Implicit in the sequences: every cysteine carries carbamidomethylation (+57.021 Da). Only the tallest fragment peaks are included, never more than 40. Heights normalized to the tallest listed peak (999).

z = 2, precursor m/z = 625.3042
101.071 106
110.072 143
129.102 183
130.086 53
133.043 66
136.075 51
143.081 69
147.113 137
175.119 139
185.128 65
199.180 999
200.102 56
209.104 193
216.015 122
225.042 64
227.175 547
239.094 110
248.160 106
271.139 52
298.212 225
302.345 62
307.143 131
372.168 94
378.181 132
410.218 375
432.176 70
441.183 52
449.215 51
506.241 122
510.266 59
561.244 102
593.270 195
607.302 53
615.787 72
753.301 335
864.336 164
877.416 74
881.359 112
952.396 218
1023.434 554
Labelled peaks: 101.07 [Q immonium], 129.10 [y1-18], 130.09 [y1-17], 133.04 [C(cam) immonium], 143.08 [internal AA], 147.11 [y1], 185.13 [internal IA], 199.18 [a2], 200.10 [internal AQ], 227.18 [b2], 271.14 [internal AAQ], 298.21 [b3], 307.14 [y2], 378.18 [y3], 432.18 [y8-18^2+], 441.18 [y8^2+], 449.22 [y4], 506.24 [y5], 593.27 [y6], 753.30 [y7], 864.34 [y8-17], 881.36 [y8], 952.40 [y9], 1023.43 [y10]
Proposed peptides:
1. LIAAQCSGAACK 0.99
Calculated mass: 1248.5955 Da; Error: -1.3 ppm; Intensity explained: 72%; Cleavages seen: 10 of 11; Observed mass: 1248.594 Da; Residues the ladder does not order: none

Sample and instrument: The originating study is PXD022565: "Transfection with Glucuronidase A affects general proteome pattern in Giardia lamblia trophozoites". The sample originates from Giardia duodenalis assemblage B. The sample: strain: WBC6; material: trophozoites; genotype: wild type (untransfected); medium: modified TYI-S-33. Enzyme: trypsin. MS instrument: Q Exactive HF | fragmentation: HCD.